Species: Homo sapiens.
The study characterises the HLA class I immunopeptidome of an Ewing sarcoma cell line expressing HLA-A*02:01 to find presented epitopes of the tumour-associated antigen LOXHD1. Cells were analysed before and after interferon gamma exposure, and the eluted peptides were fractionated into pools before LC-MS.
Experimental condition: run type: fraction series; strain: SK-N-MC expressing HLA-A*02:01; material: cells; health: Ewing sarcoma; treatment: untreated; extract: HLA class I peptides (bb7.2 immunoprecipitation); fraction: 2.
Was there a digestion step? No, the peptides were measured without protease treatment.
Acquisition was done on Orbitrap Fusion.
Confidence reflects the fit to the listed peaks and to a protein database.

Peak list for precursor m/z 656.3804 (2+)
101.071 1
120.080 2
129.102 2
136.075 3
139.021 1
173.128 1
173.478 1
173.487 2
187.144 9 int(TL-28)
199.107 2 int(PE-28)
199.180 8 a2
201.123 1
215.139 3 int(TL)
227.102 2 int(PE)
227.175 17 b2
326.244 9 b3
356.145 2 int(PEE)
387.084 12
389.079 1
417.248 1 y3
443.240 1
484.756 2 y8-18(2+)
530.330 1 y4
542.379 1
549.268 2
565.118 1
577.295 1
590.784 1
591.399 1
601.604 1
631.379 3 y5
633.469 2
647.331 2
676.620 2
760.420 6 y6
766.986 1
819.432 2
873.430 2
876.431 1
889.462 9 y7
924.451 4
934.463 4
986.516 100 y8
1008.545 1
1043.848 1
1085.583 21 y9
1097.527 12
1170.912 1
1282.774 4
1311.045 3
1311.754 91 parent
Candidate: LLVPEETLREL [99%]
Precursor error: +1.3 ppm
Share of listed intensity explained: 78%
Bond coverage: 7 of 10
Protein's organism: Homo sapiens
Measured neutral mass: 1310.746 Da
Residues the ladder does not order: R9-L11